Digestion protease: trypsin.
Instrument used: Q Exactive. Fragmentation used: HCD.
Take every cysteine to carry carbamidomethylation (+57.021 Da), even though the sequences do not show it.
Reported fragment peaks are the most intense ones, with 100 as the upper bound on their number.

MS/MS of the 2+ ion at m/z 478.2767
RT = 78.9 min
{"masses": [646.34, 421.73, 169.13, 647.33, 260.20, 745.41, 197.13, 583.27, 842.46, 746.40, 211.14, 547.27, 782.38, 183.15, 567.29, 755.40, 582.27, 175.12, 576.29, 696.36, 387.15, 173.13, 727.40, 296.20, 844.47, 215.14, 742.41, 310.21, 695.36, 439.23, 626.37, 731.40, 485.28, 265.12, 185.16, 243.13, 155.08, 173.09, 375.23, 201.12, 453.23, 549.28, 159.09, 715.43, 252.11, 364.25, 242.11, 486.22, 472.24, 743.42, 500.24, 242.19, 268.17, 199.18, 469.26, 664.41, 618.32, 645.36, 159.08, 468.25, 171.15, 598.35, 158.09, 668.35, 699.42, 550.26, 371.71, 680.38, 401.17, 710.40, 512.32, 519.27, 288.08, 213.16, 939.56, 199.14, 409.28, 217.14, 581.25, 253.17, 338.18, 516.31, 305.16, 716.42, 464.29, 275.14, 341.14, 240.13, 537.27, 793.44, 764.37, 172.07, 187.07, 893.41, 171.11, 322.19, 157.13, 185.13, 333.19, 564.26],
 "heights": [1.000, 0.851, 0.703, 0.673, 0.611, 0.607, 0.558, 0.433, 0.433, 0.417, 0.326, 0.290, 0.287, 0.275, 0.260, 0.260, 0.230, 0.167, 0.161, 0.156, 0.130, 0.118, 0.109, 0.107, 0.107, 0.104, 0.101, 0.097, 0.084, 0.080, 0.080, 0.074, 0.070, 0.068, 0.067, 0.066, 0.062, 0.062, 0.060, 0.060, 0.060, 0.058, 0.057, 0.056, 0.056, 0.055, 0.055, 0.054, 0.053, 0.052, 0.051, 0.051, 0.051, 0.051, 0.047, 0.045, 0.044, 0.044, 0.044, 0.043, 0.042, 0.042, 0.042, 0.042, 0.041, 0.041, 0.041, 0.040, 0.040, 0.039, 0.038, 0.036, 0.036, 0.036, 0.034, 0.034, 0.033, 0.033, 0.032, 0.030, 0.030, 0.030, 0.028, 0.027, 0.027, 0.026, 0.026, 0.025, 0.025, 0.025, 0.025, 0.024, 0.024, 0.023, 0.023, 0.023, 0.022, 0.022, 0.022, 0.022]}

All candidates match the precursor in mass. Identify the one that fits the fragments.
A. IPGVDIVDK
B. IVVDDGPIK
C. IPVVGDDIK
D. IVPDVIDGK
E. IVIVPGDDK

Choice C, IPVVGDDIK.

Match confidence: 0.99
Ions assigned: 183.15 (a2+); 211.14 (b2+); 242.19 (y2-H2O+); 260.20 (y2+); 288.08 (int. GDD); 296.20 (int. PVV); 310.21 (b3+); 375.23 (y3+); 387.15 (int. VGDD); 401.17 (int. GDDI); 409.28 (b4+); 421.73 (y8++); 468.25 (int. PVVGD); 472.24 (y4-H2O+); 547.27 (y5+); 583.27 (int. PVVGDD); 646.34 (y6+); 696.36 (b7+); 727.40 (y7-H2O+); 745.41 (y7+); 842.46 (y8+)